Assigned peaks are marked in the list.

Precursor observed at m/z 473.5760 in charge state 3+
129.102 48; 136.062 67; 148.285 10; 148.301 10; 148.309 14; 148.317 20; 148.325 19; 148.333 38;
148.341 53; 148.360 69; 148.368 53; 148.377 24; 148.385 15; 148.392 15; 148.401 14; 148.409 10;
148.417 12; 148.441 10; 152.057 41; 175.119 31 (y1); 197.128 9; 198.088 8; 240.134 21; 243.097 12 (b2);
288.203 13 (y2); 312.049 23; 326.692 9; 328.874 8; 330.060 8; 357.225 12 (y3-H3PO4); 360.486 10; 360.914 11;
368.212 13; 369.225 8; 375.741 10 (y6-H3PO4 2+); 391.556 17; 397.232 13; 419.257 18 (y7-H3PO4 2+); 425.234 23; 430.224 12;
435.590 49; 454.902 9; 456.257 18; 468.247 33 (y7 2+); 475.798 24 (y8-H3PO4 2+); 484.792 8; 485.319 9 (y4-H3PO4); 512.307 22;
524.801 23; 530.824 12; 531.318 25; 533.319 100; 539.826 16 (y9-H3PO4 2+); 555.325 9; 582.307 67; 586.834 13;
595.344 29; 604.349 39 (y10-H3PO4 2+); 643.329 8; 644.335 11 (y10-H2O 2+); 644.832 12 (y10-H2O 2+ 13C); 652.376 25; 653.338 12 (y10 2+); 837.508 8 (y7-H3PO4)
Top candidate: [+42.0106]-AEQISHKKS[+79.9663]LR
Assignment confidence: confident, 98%
Modified residues: acetylation on the N-terminus and phosphorylation on S9; Intensity explained: 18%; Bond coverage: 5 of 10

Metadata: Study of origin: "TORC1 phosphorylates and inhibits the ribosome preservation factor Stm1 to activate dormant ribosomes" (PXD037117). The study covers Saccharomyces cerevisiae and Homo sapiens. The peptides were measured on Orbitrap Fusion Lumos.